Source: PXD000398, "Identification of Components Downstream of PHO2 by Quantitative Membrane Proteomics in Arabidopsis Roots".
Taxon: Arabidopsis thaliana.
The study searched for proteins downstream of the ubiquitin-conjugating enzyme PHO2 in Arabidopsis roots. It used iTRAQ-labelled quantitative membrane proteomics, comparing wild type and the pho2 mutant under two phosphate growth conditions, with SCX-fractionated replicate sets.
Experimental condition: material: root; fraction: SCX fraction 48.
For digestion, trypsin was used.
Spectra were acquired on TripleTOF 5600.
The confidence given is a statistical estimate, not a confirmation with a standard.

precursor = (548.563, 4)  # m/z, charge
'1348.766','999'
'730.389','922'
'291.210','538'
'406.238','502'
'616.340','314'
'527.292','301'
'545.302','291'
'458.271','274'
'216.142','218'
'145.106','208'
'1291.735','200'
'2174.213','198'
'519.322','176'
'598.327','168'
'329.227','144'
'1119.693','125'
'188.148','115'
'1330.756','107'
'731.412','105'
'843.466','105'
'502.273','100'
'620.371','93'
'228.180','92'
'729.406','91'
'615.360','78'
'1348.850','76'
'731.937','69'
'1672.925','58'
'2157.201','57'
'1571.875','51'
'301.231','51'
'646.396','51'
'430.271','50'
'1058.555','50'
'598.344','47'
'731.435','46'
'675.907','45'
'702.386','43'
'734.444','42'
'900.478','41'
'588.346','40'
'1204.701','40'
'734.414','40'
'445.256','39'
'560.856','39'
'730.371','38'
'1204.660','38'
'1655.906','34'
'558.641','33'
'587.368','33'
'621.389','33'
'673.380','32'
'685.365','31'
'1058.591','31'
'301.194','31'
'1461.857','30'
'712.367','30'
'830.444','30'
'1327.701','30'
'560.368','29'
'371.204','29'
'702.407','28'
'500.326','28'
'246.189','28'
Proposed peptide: [+144.1021]-ALESANLGGDK[+144.1021]LNTIDK[+144.1021]
Conf.: 99%
PTMs: an iTRAQ 4-plex tag on the N-terminus, an iTRAQ 4-plex tag on K11 and an iTRAQ 4-plex tag on K17
Calculated monoisotopic mass: 2190.2221 Da
Bonds covered: 14 of 16
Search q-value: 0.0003
Ion assignments:
ion	m/z
a1	188.15
b1	216.14
y1	291.21
a2	301.23
b2	329.23
y2	406.24
a3	430.27
b3	458.27
K[+144.1021]LN internal	500.33
GGDK[+144.1021] internal	502.27
y3	519.32
b4-H2O	527.29
b4	545.30
a5	588.35
b5-H2O	598.33
DK[+144.1021]LN internal	615.36
b5	616.34
y4	620.37
a6	702.39
b6-H2O	712.37
b12²⁺	729.41
b6	730.39
y11²⁺	731.44
y11²⁺ iso1	731.94
y5	734.41
b7	843.47
b8	900.48
y7	1119.69
y9	1291.74
b11-NH3	1327.70
y10-H2O	1330.76
y10	1348.77
y11	1461.86
b13	1571.88
b14-NH3	1655.91
b14	1672.93